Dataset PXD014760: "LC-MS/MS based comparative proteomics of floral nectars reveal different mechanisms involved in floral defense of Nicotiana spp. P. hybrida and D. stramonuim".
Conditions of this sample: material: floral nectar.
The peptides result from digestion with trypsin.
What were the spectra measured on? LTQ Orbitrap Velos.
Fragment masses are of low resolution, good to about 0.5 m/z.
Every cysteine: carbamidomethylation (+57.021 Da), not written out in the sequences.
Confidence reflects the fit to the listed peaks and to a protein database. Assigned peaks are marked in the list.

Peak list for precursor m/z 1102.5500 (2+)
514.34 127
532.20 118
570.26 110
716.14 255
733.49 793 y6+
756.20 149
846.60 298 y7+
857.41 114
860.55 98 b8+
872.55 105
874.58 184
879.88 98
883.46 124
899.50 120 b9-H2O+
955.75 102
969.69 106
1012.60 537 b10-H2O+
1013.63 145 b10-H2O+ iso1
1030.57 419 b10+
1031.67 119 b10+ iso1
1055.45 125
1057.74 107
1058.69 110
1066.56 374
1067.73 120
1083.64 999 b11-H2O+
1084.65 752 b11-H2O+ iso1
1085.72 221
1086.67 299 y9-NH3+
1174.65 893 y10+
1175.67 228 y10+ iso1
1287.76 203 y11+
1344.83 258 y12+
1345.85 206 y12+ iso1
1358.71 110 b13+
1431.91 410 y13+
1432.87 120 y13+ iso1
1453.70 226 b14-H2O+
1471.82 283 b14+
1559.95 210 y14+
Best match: LSCGQVQSGLAPCLPYLQGR
Reliability: probable, 90%
PTMs: only the fixed ones | Explained intensity: 74% | Bond coverage: 7 of 19 | Neutral mass: 2203.085 Da | Peptide ends: one end was not made by the enzyme | Order not fixed by the main ion series: L1-V6, A11-C13, P15-R20